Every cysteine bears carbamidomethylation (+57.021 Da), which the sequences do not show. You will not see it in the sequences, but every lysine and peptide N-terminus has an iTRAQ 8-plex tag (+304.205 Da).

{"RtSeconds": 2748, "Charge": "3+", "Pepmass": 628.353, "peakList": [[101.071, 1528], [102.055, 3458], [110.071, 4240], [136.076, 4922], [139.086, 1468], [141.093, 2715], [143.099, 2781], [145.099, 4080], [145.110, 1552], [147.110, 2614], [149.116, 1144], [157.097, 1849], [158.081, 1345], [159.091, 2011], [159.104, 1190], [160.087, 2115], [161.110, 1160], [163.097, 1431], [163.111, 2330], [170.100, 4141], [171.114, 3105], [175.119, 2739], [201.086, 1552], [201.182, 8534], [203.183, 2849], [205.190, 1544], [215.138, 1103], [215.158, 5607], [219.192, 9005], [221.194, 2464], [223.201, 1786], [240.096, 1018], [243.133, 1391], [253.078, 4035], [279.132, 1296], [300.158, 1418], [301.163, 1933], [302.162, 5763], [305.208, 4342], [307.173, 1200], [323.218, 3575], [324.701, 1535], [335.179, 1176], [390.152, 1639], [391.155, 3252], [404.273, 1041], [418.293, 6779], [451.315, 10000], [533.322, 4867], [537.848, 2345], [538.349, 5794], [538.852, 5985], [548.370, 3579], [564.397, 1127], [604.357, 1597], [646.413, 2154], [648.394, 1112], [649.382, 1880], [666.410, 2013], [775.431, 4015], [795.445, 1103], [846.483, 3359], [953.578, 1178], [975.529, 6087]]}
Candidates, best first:
* LDLEAELEQSK (firm, 99%)
Modifications: only the fixed ones | Chemical formula: C68[13C]14H139N19[15N]2O28 | Calculated monoisotopic mass: 1882.0509 Da | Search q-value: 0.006 | Source protein: Valine--tRNA ligase (C7M84_003401, A0A423TN50) | Protein positions: 1141-1151
Fragment annotation: y1 (451.315); y2 (538.349); y3 (666.410); y4 (795.445); b1 (418.293); b2 (533.322); b3 (646.413); b5 (846.483); b6 (975.529); y3-H2O (648.394); y3-NH3 (649.382); y3-H2O^2 (324.701); imm. Q (101.071); imm. E (102.055)

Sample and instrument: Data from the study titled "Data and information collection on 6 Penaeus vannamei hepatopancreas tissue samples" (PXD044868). Origin (species): Penaeus vannamei. Protease: trypsin. Instrument = Q Exactive HF.